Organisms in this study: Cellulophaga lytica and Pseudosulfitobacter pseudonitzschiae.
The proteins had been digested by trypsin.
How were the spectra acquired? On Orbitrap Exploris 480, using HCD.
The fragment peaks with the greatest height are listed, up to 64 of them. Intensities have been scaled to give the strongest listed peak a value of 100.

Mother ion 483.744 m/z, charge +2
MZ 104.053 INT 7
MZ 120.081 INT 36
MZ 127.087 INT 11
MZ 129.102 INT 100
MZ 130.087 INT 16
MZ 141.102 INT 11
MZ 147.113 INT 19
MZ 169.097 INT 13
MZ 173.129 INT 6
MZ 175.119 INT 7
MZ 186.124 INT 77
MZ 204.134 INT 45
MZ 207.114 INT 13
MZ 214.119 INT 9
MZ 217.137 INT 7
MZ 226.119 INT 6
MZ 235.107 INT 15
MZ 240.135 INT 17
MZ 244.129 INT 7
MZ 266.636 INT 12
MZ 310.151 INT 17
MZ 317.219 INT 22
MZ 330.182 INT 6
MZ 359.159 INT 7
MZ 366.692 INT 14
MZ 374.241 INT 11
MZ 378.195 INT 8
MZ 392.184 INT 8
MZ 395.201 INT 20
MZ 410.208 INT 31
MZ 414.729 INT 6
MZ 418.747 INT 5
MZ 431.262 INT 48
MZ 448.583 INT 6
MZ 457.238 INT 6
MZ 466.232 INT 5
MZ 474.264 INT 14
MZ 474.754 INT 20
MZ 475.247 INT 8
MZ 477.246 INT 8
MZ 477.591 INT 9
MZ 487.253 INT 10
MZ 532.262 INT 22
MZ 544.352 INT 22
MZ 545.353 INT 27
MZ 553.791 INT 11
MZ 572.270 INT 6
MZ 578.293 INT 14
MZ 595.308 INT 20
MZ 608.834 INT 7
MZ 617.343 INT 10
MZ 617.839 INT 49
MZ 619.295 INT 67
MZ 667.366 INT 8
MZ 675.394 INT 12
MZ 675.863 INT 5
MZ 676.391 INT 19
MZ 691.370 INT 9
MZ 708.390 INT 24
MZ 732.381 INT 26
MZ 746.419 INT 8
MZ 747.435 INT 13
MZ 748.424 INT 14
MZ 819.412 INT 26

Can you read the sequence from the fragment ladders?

The neutral mass of the precursor (m/z 483.744, 2+) is 965.473 Da.

y series, read from the C-terminus, starting from water plus a proton (19.018):
y1 175.119: +156.101 = R
y3 395.201: +220.082 = a gap that may be G + Y (this step gives no order)
y4 532.262: +137.061 = H
y5 619.295: +87.033 = S
y6 732.381: +113.086 = L/I
y7 819.412: +87.031 = S
From the final y ion to the whole peptide (MH+): 147.07 = F

Partial sequence: FSLSH{220.082}R. I and L are not distinguished.

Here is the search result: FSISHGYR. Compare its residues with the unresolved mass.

220.082 = GY (calculated 220.085)
Whole peptide: calculated 965.472 Da, measured 965.473.

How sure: 99%
Assignments: y1+ = 175.119, y3+ = 395.201, y4+ = 532.262, y4++ = 266.636, y5+ = 619.295, y5++ = 310.151, y6+ = 732.381, y6++ = 366.692, y7+ = 819.412, y7++ = 410.208, b2+ = 235.107, b3-H2O+ = 330.182, a2+ = 207.114, imm(F) = 120.081
Likely co-fragmented peptide: NVKDDKAMIGGLGK, charge 3, m/z 482.60; its peaks: y1+ = 147.113, y2+ = 204.134, b2+ = 214.119, y3+ = 317.219, y4+ = 374.241, y5+ = 431.262, b4+ = 457.238, b5+ = 572.270, y8+ = 746.419